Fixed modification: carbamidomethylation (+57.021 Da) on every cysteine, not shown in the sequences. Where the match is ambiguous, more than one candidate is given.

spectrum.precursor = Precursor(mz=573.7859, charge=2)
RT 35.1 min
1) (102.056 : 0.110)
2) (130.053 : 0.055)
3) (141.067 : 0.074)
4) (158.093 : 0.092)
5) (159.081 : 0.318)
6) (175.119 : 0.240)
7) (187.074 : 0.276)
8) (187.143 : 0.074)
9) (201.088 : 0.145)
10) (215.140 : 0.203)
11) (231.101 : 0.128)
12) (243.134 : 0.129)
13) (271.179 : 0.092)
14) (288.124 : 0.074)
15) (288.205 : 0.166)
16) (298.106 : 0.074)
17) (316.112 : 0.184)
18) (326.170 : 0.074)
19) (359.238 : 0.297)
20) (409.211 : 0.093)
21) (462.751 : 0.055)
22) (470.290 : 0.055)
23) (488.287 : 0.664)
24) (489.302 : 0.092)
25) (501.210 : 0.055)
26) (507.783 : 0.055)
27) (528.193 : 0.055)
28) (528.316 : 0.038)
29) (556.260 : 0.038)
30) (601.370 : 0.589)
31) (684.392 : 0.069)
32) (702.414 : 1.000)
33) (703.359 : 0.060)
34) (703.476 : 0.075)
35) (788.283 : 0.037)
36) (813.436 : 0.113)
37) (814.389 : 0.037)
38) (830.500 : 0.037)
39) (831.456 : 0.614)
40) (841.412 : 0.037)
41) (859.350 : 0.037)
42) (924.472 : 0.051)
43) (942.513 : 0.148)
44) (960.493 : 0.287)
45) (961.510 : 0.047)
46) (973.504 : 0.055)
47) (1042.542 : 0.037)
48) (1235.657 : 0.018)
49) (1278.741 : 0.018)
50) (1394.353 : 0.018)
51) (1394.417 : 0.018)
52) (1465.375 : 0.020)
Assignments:
ion	m/z
y1 +R	175.12
y2 +L	288.21
y3 +A	359.24
y4 +Q[+0.9840]	488.29
y5 +L	601.37
y6 +T	702.41
y7 +E	831.46
y8 +E	960.49
b2 +DA	187.07
b3 +E	316.11
y1-NH3	158.09
y2-NH3	271.18
y6-H2O	684.39
y7-H2O	813.44
b3-H2O	298.11
b5-H2O	528.19
a3	288.12
internal TL-CO	187.14
internal AE	201.09
internal TL	215.14
internal LQ[+0.9840]	243.13
immonium E	102.06
Candidate peptides: {"DAEETLQ[+0.9840]ALR": "99%"}
Modifications: deamidation on Q7
Elemental formula: C47H79N13O20
Explained intensity: 75%
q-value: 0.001
Neutral mass: 1145.557 Da

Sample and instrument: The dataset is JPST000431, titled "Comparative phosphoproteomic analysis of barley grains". Sample conditions: organism: Hordeum vulgare; material: seed embryo; extract: phosphopeptide enrichment (HAMMOC). Digestion was done with trypsin. Source instrument: TripleTOF 5600.